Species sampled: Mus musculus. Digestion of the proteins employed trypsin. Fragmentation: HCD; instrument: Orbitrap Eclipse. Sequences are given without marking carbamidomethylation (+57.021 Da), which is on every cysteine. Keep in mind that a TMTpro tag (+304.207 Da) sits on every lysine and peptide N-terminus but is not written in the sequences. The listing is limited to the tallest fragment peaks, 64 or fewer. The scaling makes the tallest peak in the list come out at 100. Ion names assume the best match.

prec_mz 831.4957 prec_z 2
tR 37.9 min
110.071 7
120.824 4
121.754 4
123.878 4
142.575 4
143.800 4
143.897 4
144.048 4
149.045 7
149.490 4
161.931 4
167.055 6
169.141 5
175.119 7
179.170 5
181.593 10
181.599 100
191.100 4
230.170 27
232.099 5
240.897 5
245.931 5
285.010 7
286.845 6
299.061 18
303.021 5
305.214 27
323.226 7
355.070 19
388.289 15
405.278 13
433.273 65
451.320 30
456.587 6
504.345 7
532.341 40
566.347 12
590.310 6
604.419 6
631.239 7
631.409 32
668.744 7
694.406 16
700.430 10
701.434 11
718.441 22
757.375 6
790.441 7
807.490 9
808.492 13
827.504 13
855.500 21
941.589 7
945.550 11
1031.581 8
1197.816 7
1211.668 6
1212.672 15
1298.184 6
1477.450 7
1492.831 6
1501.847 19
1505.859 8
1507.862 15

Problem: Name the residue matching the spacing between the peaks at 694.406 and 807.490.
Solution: gap=113.084; residue=leucine or isoleucine (L/I); residue mass=113.084

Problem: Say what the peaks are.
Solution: y1 (451.320) | y2 (566.347) | y3 (694.406) | y4 (807.490) | y6 (1031.581) | b1 (433.273) | b2 (532.341) | b3 (631.409) | b4 (718.441) | b5 (855.500) | b8 (1211.668) | b4-H2O (700.430) | a1 (405.278) | a2 (504.345) | a5 (827.504) | imm(H) (110.071) | intact tag (305.214)

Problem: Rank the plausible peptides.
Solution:
1. QVVSHLQDK: confident, 99%

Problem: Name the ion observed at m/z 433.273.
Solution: m/z 433.273 is identified as b1, representing the first residue (Q), charge 1+.

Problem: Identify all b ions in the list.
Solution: b1, b2, b3, b4, b5 and b8.